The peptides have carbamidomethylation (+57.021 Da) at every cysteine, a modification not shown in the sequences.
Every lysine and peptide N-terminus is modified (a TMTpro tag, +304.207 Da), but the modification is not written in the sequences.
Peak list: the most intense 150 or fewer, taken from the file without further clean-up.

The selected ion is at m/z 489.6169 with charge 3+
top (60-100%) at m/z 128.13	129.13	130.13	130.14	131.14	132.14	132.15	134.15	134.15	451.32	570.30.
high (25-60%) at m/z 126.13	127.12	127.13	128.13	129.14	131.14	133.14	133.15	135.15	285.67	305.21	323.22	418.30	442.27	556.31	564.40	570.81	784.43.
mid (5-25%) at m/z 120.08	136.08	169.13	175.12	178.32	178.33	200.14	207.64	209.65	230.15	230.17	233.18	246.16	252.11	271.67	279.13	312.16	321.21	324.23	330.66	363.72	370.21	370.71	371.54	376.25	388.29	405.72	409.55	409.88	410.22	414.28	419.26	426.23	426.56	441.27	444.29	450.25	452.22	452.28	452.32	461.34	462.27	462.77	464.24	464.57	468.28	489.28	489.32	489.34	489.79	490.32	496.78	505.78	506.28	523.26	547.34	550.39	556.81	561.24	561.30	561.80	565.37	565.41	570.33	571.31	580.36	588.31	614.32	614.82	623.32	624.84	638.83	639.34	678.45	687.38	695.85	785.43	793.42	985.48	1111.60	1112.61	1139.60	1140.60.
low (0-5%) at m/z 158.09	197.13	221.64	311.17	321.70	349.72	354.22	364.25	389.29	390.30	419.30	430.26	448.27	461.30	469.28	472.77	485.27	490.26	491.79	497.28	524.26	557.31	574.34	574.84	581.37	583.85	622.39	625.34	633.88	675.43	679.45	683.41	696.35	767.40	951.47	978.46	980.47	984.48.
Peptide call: HQLPVNIDAR
Reliability: very strong, 99%
Modifications: only the fixed ones
Calculated mass: 1465.8326 Da
Mass error: -2.5 ppm
Share of listed intensity explained: 56%
Protein match: Ankyrin repeat domain-containing protein SOWAHC (SOWAHC, Q53LP3)
Organism: Homo sapiens
Precursor neutral mass: 1465.829 Da
Annotated peaks: 175.12 (y1) | 246.16 (y2) | 588.31 (y5) | 687.38 (y6) | 784.43 (y7) | 442.27 (b1) | 221.64 (b1^2) | 570.33 (b2) | 285.67 (b2^2) | 683.41 (b3) | 158.09 (y1-NH3) | 570.30 (y5-H2O) | 767.40 (y7-NH3) | 414.28 (a1) | 311.17 (internal-PVN) | 305.21 (whole tag) | 126.13 (tag reporter) | 127.12 (tag reporter) | 127.13 (tag reporter) | 128.13 (tag reporter) | 128.13 (tag reporter) | 129.13 (tag reporter) | 129.14 (tag reporter) | 130.13 (tag reporter) | 130.14 (tag reporter) | 131.14 (tag reporter) | 131.14 (tag reporter) | 132.14 (tag reporter) | 132.15 (tag reporter) | 133.14 (tag reporter) | 133.15 (tag reporter) | 134.15 (tag reporter) | 134.15 (tag reporter) | 135.15 (tag reporter) | 571.31 (y5-H2O+i) | 785.43 (y7+i)

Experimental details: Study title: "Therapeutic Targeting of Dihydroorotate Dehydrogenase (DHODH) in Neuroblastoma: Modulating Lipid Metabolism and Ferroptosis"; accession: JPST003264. Sample organism: Homo sapiens. Recorded for this sample: strain: SK-N-BE(2)C; material: cells; medium: DMEM with 10% fetal bovine serum; mixed conditions: Regorafenib vs DMSO vehicle, DHODH shRNA knockdown vs LacZ control; fraction: fraction 7. Enzyme: trypsin. MS/MS on Orbitrap Fusion Lumos, fragmentation by HCD.